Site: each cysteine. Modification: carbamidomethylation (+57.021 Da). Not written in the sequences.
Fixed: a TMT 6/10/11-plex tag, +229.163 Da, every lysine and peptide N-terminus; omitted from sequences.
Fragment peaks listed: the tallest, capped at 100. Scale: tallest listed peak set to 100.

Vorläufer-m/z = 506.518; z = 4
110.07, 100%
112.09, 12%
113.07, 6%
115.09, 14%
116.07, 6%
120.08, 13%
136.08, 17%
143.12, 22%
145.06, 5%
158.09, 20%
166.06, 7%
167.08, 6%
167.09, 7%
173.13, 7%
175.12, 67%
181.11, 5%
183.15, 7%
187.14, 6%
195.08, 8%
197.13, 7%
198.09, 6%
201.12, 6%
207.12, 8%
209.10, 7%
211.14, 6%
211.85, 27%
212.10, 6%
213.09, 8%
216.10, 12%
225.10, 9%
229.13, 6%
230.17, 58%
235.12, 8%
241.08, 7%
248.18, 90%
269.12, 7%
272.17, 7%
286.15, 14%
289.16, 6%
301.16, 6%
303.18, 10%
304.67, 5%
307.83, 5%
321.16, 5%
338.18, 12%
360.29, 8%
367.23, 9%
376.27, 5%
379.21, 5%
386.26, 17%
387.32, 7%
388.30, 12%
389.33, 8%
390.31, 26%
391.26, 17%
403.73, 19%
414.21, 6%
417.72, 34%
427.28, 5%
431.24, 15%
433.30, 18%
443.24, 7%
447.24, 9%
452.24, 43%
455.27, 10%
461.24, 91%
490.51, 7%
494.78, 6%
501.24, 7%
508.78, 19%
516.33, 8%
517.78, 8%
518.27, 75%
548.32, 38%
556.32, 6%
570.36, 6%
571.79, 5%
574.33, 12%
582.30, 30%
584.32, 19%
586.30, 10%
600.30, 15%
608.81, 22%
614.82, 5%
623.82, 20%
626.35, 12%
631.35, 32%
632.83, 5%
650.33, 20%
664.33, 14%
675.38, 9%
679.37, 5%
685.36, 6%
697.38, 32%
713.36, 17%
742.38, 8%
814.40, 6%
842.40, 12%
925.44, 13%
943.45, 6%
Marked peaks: {"175.12": "y1+ +R", "303.18": "y2+ +Q", "431.24": "y3+ +Q", "518.27": "y4+ +S", "631.35": "y5+ +I", "367.23": "b1+ +H", "626.35": "b4+ +SAT", "697.38": "b5+ +A", "417.72": "b6++ +H", "461.24": "b7++ +S", "307.83": "b7+++", "517.78": "b8++ +L", "582.30": "b9++ +E", "632.83": "b10++ +T", "158.09": "y1-NH3+", "286.15": "y2-NH3+", "414.21": "y3-NH3+", "501.24": "y4-NH3+", "742.38": "y6-NH3+", "586.30": "y10-H2O++", "304.67": "b4-H2O++", "679.37": "b5-H2O+", "452.24": "b7-H2O++", "508.78": "b8-H2O++", "623.82": "b10-H2O++", "173.13": "internal-SL-CO", "181.11": "internal-AH-CO", "198.09": "internal-SQ-H2O", "201.12": "internal-SL", "209.10": "internal-AH", "216.10": "internal-SQ", "225.10": "internal-HS", "338.18": "internal-HSL", "110.07": "imm H", "112.09": "imm R-NH3", "230.17": "cleaved tag"}
Interpretation: HSATAHSLETQISQQR [confident, 99%]
Modified residues: only the fixed ones; Molecular formula: C81[13C]4H140N27[15N]O29; Calculated mass: 2022.0446 Da; Share of listed intensity explained: 52%; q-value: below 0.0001; Neutral mass: 2022.043 Da; Residues whose order the peaks leave open: S2-T4

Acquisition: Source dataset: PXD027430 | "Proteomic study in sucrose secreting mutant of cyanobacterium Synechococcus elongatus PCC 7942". Source organism: Synechococcus elongatus PCC 7942 = FACHB-805. Proteomic analysis of a Synechococcus elongatus PCC 7942 strain engineered for inducible sucrose secretion, to see how sucrose export changes the proteome. Samples were TMT-labelled and pooled, so the single run holds several conditions mixed together. Sample conditions: strain: PCC 7942. Enzyme used for proteolysis: trypsin. Instrument of acquisition: Q Exactive HF.